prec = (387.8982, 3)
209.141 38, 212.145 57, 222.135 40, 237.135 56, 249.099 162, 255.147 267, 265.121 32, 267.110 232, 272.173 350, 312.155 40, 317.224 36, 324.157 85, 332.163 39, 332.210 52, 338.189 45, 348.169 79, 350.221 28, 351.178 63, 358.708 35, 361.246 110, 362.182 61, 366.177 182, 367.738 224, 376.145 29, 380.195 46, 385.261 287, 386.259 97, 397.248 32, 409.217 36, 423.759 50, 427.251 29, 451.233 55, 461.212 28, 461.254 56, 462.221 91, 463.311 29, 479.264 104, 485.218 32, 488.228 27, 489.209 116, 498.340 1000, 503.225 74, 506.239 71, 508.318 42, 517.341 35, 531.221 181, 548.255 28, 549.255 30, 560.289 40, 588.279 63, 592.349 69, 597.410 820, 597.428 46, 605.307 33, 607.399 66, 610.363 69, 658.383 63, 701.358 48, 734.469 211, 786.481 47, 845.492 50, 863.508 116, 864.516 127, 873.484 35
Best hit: NAIEHVIIPR
Assignment confidence: 0.99
Modifications: none; Elemental formula: C52H88N16O14; Cleavages seen: 6 of 9; Organism: Homo sapiens; Cleavage: one end was not made by the enzyme; Order taken from the database: N1-I3, P9-R10
Labelled peaks:
209.141 38 = internal HV-CO, 212.145 57 = unknown, 222.135 40 = unknown, 237.135 56 = internal HV, 249.099 162 = internal EH-H2O, 255.147 267 = y2-NH3, 265.121 32 = unknown, 267.110 232 = internal EH, 272.173 350 = y2, 312.155 40 = unknown, 317.224 36 = unknown, 324.157 85 = b6-NH3(2+), 332.163 39 = unknown, 332.210 52 = unknown, 338.189 45 = unknown, 348.169 79 = internal EHV-H2O, 350.221 28 = internal HVI, 351.178 63 = unknown, 358.708 35 = unknown, 361.246 110 = unknown, 362.182 61 = internal IEH-H2O, 366.177 182 = internal EHV, 367.738 224 = y6(2+), 376.145 29 = unknown, 380.195 46 = internal IEH, 385.261 287 = y3, 386.259 97 = unknown, 397.248 32 = unknown, 409.217 36 = unknown, 423.759 50 = unknown, 427.251 29 = unknown, 451.233 55 = internal AIEH, 461.212 28 = unknown, 461.254 56 = unknown, 462.221 91 = unknown, 463.311 29 = unknown, 479.264 104 = internal IEHV, 485.218 32 = unknown, 488.228 27 = unknown, 489.209 116 = unknown, 498.340 1000 = y4, 503.225 74 = unknown, 506.239 71 = unknown, 508.318 42 = unknown, 517.341 35 = unknown, 531.221 181 = unknown, 548.255 28 = b5-NH3, 549.255 30 = unknown, 560.289 40 = unknown, 588.279 63 = unknown, 592.349 69 = unknown, 597.410 820 = y5, 597.428 46 = unknown, 605.307 33 = unknown, 607.399 66 = unknown, 610.363 69 = unknown, 658.383 63 = unknown, 701.358 48 = unknown, 734.469 211 = y6, 786.481 47 = unknown, 845.492 50 = y7-H2O, 863.508 116 = y7, 864.516 127 = y7+i, 873.484 35 = b8-NH3

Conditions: This one is from Homo sapiens. Pathological Tau was isolated from post-mortem brains of people with different tauopathies (Alzheimer disease, familial AD, chronic traumatic encephalopathy, corticobasal degeneration, Pick's disease, progressive supranuclear palsy, dementia with Lewy bodies) and healthy controls to map disease-specific post-translational modifications. This subset holds data-dependent acquisition runs of sarkosyl-insoluble Tau fractions from Alzheimer disease and chronic traumatic encephalopathy cases. The sample: material: cerebral cortex; clinical group: Alzheimer disease; extract: sarkosyl-insoluble fraction. Digested with trypsin. Instrument | timsTOF Pro.